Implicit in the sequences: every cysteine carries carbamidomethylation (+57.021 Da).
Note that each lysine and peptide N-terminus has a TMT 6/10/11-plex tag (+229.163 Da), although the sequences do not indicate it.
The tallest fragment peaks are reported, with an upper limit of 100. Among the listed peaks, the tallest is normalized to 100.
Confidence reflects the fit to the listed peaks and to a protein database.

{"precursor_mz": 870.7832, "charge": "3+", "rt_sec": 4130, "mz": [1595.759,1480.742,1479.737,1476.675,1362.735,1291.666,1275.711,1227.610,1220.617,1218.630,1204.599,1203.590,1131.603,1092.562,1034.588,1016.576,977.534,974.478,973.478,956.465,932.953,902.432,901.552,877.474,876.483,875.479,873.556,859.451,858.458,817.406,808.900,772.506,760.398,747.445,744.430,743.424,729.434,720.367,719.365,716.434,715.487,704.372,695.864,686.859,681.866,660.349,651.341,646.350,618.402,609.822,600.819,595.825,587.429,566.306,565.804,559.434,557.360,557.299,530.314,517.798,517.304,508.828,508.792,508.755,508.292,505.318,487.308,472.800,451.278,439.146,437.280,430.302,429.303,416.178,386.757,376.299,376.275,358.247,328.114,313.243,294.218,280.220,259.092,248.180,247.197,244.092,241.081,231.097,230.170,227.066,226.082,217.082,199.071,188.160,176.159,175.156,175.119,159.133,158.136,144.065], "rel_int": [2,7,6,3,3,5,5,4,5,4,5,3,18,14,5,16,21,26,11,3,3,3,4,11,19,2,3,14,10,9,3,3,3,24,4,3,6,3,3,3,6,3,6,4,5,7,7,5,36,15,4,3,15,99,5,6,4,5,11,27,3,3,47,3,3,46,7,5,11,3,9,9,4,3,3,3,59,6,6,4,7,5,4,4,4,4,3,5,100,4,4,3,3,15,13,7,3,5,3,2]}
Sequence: KQGEDN(+0.98)STAQDTEELEK
Estimated confidence: near certain, 99%
Not ruled out: none
Modified residues: deamidation on N6; Calculated monoisotopic mass: 2609.3277 Da; Precursor mass error: +0.0 ppm; Share of listed intensity explained: 69%; Backbone bonds with an ion: 16 of 16; Protein match: Protein LYRIC (MTDH, Q86UE4); Species: Homo sapiens; Stretches of unproven order: none
Labelled peaks:
int. DT-H2O	199.071
int. DT	217.082
intact tag	230.170
int. TE	231.097
int. EE-H2O	241.081
int. QD	244.092
int. EE	259.092
b1^2	294.218
b2^2	358.247
y1	376.275
b3^2	386.757
int. TAQD	416.178
b4^2	451.278
y2-H2O	487.308
y2	505.318
b5^2	508.792
b6-H2O^2	557.299
a1	559.434
b6^2	566.306
b1	587.429
b7-H2O^2	600.819
b7^2	609.822
y3	618.402
b8-H2O^2	651.341
b8^2	660.349
b9-H2O^2	686.859
b9^2	695.864
b2	715.487
y4-H2O	729.434
y4	747.445
b3	772.506
b11-NH3^2	808.900
b11^2	817.406
a4	873.556
y5	876.483
b4	901.552
y6	977.534
b5	1016.576
y7	1092.562
b6	1131.603
y8-NH3	1203.590
b7	1218.630
y8	1220.617
y9	1291.666
y11	1479.737
y11 iso1	1480.742

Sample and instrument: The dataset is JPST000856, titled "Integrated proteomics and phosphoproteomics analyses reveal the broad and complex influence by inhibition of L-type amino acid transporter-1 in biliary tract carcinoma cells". The sample under study is from Homo sapiens. Experimental condition: strain: KKU-100; material: biliary tract cancer cells; extract: whole proteome. The protease used was trypsin. Source instrument: Q Exactive.